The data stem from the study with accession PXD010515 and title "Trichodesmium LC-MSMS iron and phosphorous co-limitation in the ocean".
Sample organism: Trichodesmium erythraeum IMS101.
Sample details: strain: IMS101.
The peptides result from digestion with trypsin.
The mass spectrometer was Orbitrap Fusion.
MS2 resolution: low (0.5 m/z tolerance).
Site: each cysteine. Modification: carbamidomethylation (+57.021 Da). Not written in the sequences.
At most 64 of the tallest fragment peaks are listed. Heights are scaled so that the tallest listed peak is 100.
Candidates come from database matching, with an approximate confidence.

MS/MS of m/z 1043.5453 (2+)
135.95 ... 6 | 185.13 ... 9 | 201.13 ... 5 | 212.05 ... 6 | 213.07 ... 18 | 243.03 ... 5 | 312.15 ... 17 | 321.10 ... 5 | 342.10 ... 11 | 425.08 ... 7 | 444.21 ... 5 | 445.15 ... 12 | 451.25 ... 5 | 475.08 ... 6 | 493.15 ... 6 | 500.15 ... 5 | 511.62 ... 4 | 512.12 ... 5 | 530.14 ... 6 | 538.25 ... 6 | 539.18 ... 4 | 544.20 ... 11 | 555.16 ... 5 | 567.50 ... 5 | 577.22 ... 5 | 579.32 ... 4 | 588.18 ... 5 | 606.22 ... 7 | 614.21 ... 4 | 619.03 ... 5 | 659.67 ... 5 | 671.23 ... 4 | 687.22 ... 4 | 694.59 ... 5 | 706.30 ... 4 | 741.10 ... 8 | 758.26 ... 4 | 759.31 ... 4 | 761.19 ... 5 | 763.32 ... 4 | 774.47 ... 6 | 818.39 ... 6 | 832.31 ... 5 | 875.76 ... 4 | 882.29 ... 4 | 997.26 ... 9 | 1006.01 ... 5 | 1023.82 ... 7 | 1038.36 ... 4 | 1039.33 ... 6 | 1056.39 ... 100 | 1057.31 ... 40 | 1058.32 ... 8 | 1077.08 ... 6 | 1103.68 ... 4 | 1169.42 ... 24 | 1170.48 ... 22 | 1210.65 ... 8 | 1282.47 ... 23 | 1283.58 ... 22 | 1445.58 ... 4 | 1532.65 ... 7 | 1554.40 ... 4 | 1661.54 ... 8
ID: VIVLESYIIPGGSSGYFER
P(correct): 0.99
Other possibilities: none close
Molecular formula: C97H148N22O29; Calculated mass: 2085.0783 Da; Error: -1.1 ppm; Backbone bonds with an ion: 12 of 18; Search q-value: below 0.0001; From protein: prolycopene isomerase (Tery_2192, Q113A2); Position in protein: 45-63; Precursor neutral mass: 2085.076 Da; Stretches of unproven order: V1-I2, P10-S13, F17-R19
Assigned peaks:
* 1056.39 = y10
* 1057.31 = y10+i
* 1169.42 = y11
* 1282.47 = y12
* 1170.48 = y11+i
* 1283.58 = y12+i
* 213.07 = b2
* 312.15 = b3
* 185.13 = a2
* 741.10 = y6-NH3
* 1661.54 = y15
* 1532.65 = y14
* 425.08 = b4
* 1039.33 = y10-NH3
* 135.95 = imm Y
* 451.25 = y3
* 1038.36 = y10-H2O
* 1445.58 = y13
* 614.21 = y4
* 671.23 = y5
* 758.26 = y6